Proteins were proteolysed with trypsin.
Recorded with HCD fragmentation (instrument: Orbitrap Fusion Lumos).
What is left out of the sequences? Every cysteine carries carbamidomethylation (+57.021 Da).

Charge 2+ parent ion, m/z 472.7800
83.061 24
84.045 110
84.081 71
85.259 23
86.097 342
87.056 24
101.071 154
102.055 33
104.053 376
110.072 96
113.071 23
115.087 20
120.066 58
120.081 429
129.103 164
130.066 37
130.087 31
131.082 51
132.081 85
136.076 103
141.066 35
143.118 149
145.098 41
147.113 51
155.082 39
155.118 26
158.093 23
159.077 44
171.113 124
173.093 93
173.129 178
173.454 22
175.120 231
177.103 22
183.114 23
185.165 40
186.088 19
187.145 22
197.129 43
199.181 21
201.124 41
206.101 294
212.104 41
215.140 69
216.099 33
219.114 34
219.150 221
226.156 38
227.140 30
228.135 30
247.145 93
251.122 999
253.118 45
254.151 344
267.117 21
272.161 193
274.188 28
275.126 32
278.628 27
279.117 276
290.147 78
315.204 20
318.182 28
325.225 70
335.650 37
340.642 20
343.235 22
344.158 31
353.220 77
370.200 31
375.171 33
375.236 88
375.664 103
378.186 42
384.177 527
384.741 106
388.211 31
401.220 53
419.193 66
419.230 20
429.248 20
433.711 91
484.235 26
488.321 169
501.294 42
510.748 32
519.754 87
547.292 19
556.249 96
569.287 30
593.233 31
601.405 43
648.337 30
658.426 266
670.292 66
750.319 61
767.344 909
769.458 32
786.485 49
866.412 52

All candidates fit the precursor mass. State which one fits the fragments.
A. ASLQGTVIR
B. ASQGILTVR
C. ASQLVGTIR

Answer: B, ASQGILTVR. How many b and y ions does each candidate match? 5 for A, 9 for B and 4 for C.

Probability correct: 99%
Interpreted peaks:
| m/z | ion |
|---|---|
| 84.045 | imm Q-NH3 |
| 86.097 | imm L/I |
| 101.071 | imm Q |
| 131.082 | a2 |
| 141.066 | b2-H2O |
| 158.093 | y1-NH3 |
| 159.077 | b2 |
| 175.120 | y1 |
| 274.188 | y2 |
| 344.158 | b4 |
| 375.236 | y3 |
| 384.741 | y7-H2O 2+ |
| 488.321 | y4 |
| 601.405 | y5 |
| 658.426 | y6 |
| 769.458 | y7-NH3 |
| 786.485 | y7 |
Probable co-eluting peptide: MFVATVPNHEDR, charge 3, m/z 472.56; its peaks: b2 279.117, y2 290.147, b3 378.186, y3 419.193, y4 556.249, y5 670.292, y6 767.344, y7 866.412